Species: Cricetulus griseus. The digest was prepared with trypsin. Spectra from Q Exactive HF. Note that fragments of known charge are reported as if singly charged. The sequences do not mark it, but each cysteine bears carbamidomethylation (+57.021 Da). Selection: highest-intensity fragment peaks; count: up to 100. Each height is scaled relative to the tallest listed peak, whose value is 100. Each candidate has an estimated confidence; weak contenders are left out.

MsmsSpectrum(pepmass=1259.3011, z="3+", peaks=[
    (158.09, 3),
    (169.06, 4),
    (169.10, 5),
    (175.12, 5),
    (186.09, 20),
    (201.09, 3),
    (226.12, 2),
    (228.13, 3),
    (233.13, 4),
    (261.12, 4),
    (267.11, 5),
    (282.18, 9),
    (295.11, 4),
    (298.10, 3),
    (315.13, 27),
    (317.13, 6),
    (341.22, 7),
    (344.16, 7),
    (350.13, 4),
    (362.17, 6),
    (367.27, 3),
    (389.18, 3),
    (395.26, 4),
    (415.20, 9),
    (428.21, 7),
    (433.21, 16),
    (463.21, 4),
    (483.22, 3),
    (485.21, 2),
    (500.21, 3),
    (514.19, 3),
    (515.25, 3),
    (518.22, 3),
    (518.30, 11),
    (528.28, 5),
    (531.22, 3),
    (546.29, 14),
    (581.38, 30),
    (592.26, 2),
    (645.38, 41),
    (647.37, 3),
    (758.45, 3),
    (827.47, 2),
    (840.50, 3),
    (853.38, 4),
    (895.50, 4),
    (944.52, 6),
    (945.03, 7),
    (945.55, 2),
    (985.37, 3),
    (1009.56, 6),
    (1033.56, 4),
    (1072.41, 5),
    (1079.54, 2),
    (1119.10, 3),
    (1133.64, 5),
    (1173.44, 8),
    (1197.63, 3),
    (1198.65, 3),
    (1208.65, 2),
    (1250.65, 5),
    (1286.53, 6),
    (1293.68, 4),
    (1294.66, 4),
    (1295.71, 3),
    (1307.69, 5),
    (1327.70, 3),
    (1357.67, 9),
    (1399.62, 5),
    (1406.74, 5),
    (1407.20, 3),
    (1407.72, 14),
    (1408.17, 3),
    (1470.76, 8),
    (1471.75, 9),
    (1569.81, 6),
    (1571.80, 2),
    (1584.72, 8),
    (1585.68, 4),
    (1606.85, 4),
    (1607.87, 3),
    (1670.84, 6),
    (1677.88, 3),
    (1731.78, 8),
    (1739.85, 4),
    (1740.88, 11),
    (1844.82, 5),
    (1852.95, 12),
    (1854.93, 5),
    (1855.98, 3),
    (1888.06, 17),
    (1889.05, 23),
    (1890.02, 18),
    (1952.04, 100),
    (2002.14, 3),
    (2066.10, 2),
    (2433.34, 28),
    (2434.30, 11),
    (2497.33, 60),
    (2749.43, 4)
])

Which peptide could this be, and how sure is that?
NAEISFDSVCGVPYTALPLATVICSTNHIPM(ox)LIR [0.99]

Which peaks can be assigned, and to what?
175.12 -> y1 | 645.38 -> y5 | 758.45 -> y6 | 895.50 -> y7 | 1009.56 -> y8 | 1197.63 -> y10 | 1357.67 -> y11 | 1470.76 -> y12 | 1569.81 -> y13 | 1670.84 -> y14 | 1952.04 -> y17 | 1119.10 -> y20 2+ | 2497.33 -> y22 | 1407.20 -> y25 2+ | 186.09 -> b2 | 315.13 -> b3 | 428.21 -> b4 | 515.25 -> b5 | 581.38 -> y5-CH4SO | 1133.64 -> y10-CH4SO | 1293.68 -> y11-CH4SO | 1406.74 -> y12-CH4SO | 2749.43 -> y25-CH4SO | 169.06 -> b2-NH3 | 298.10 -> b3-NH3 | 158.09 -> a2 | 282.18 -> internal ALP | 344.16 -> internal PYT-H2O | 350.13 -> internal SFD | 362.17 -> internal PYT | 395.26 -> internal ALPL | 433.21 -> internal PYTA | 463.21 -> internal ISFD | 546.29 -> internal PYTAL